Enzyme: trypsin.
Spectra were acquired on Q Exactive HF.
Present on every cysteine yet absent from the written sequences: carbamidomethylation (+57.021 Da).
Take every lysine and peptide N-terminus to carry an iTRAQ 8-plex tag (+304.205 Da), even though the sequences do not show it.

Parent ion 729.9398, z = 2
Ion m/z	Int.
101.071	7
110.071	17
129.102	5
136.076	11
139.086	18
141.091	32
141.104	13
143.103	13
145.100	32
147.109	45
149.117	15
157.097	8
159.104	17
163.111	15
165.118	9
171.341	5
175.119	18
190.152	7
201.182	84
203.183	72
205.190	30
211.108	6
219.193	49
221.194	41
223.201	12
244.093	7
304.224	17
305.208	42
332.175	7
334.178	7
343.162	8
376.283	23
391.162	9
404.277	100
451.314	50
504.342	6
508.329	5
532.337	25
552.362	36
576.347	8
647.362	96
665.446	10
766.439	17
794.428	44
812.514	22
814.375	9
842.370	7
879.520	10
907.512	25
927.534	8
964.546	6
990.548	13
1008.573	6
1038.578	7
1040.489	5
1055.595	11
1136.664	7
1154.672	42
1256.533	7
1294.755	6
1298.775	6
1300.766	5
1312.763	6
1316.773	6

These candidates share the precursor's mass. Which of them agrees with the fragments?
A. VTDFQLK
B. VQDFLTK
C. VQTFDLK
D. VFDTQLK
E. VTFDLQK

B, namely VQDFLTK. Matched b and y ions: 4 for A, 11 for B, 6 for C, 4 for D and 4 for E.

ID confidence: confident, 99%
Peaks accounted for: {"y1": 451.314, "y2": 552.362, "y3": 665.446, "y4": 812.514, "y5": 927.534, "y6": 1055.595, "b1": 404.277, "b2": 532.337, "b3": 647.362, "b4": 794.428, "b5": 907.512, "y6-NH3": 1038.578, "b6-H2O": 990.548, "a1": 376.283, "a2": 504.342, "a4": 766.439, "a5": 879.520, "Imm-Q": 101.071, "cleaved tag": 305.208}